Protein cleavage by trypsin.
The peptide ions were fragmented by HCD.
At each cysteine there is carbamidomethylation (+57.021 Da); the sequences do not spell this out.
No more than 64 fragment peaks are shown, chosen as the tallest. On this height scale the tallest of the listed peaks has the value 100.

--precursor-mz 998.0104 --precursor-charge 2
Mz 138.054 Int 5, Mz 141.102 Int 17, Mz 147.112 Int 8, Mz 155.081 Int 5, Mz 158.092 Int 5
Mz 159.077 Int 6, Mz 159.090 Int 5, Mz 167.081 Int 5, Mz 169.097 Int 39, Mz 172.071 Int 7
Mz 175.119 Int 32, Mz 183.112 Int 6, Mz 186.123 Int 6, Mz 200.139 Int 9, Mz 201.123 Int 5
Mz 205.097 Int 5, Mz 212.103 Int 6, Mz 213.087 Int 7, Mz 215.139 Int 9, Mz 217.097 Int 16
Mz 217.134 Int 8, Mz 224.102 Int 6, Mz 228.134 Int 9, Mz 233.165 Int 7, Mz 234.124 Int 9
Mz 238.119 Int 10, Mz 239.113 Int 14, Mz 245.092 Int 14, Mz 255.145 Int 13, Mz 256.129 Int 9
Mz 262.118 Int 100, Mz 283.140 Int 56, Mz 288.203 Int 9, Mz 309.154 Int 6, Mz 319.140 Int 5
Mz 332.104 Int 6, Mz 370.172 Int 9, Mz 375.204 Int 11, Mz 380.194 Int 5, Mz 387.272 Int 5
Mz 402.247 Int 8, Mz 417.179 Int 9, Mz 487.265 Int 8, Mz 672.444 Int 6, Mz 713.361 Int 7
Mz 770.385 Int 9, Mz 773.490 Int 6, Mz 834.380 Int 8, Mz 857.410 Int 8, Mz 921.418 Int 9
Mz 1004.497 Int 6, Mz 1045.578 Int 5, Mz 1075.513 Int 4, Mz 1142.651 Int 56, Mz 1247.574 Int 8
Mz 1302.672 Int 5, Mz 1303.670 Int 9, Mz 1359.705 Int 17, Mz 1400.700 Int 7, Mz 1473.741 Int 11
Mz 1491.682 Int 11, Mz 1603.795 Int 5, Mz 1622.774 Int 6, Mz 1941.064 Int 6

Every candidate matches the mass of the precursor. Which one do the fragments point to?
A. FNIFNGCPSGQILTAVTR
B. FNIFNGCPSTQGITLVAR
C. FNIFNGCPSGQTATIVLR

Option C: FNIFNGCPSGQTATIVLR. Series b and y, matched ions: 8 for A, 8 for B and 11 for C.

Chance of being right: 99%
Assigned peaks: y1-NH3 158.092, y1 175.119, a2 234.124, b2-NH3 245.092, b2 262.118, y2 288.203, int(FNG) 319.140, int(NGC) 332.104, int(PSGQ) 370.172, b3 375.204, y3 387.272, y6 672.444, y7 773.490, y11 1142.651, y12 1302.672, y13 1359.705, y14 1473.741, y15-NH3 1603.795